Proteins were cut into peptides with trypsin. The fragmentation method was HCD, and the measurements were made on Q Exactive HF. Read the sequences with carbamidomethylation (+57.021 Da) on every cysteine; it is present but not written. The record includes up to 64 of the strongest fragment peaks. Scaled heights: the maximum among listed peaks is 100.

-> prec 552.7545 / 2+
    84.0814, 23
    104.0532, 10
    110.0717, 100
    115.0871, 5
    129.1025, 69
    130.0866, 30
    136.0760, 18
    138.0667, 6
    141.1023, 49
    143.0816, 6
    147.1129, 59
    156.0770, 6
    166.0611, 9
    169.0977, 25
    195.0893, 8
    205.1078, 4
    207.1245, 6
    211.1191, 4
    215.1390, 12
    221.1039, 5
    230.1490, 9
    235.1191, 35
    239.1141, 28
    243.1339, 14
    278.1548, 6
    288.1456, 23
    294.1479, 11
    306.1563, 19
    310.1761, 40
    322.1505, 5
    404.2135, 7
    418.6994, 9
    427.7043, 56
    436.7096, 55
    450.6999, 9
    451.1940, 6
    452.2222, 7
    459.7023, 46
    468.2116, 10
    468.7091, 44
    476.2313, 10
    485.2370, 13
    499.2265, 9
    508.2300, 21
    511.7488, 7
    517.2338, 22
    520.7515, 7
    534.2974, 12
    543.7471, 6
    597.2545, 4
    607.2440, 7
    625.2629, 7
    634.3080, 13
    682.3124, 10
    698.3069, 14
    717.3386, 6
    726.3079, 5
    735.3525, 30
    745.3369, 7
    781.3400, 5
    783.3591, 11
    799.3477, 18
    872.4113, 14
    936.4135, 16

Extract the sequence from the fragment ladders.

The neutral mass is 1103.494 Da for the 2+ precursor at m/z 552.7545.

Beginning at water plus a proton (19.018), read the y ions from the C-terminus:
y1 147.1129: +128.0951 = K
y2 294.1479: +147.0350 = M(+15.99)
y4 468.2116: +174.0637 = a gap consistent with S + S
y5 597.2545: +129.0429 = E
y6 698.3069: +101.0524 = T
y7 799.3477: +101.0408 = T
y8 936.4135: +137.0658 = H
Remainder from the last y ion to MH+: 168.09 = a gap that could be A + P

The b series is read from the N-terminus and starts from a proton (1.007):
b2 169.0977: +168.0904 = a gap that could be A + P
b3 306.1563: +137.0586 = H

Putting the steps together: [gap 168.0904]HTTE[gap 174.0637]M(ox)K. This is not a full sequence.

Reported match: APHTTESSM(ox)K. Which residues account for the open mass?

168.0904 = AP (calculated 168.090)
174.0637 = SS (calculated 174.064)
The peptide's calculated mass is 1103.492 Da.

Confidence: secure
Matched peaks: 110.0717 -> imm. H; 129.1025 -> y1-H2O+; 147.1129 -> y1+; 436.7096 -> y8-CH4SO++; 141.1023 -> a2+; 459.7023 -> y8-H2O++; 468.7091 -> y8++; 235.1191 -> int PH; 735.3525 -> y7-CH4SO+; 130.0866 -> y1-NH3+; 239.1141 -> int HT; 169.0977 -> b2+; 84.0814 -> imm. K-NH3; 288.1456 -> b3-H2O+; 517.2338 -> y9++; 508.2300 -> y9-H2O++; 306.1563 -> b3+; 799.3477 -> y7+; 936.4135 -> y8+; 698.3069 -> y6+; 872.4113 -> y8-CH4SO+; 485.2370 -> y9-CH4SO++; 634.3080 -> y6-CH4SO+; 294.1479 -> y2+; 468.2116 -> y4+; 104.0532 -> imm. M; 230.1490 -> y2-CH4SO+; 404.2135 -> y4-CH4SO+; 520.7515 -> prec-CH4SO++; 543.7471 -> prec-H2O++; 207.1245 -> int PH-CO; 221.1039 -> int HT-H2O; 781.3400 -> y7-H2O+; 597.2545 -> y5+; 211.1191 -> int HT-CO